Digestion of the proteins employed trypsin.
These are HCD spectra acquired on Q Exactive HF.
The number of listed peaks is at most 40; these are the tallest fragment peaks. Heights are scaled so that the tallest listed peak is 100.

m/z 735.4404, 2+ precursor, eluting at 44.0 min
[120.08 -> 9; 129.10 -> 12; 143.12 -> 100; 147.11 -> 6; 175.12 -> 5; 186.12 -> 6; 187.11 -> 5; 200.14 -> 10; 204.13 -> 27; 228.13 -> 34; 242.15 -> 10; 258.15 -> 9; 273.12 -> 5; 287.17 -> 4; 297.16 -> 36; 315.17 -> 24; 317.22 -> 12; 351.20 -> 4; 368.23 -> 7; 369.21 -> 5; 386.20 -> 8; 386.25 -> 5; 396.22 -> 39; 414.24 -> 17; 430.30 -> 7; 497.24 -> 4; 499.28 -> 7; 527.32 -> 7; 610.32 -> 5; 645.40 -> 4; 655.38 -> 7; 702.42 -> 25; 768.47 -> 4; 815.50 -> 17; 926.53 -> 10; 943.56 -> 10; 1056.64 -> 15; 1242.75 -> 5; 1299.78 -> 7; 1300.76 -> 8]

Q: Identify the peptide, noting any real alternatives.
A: [Carbamidomethyl]-IGSVLQLGSQLIGK 90%

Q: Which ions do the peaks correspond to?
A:
129.10  y1-H2O
143.12  a1
147.11  y1
186.12  y2-H2O
187.11  y2-NH3
200.14  a2
204.13  y2
228.13  b2
242.15  int LQ
258.15  int LGS
273.12  int GSQ
287.17  a3
297.16  b3-H2O
315.17  b3
317.22  y3
396.22  b4-H2O
414.24  b4
430.30  y4
527.32  b5
655.38  b6
702.42  y7
768.47  b7
815.50  y8
926.53  y9-NH3
943.56  y9
1056.64  y10
1242.75  y12
1299.78  y13

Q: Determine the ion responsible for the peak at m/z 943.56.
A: m/z 943.56 is y9: the last 9 residues (QLGSQLIGK), charge 1+.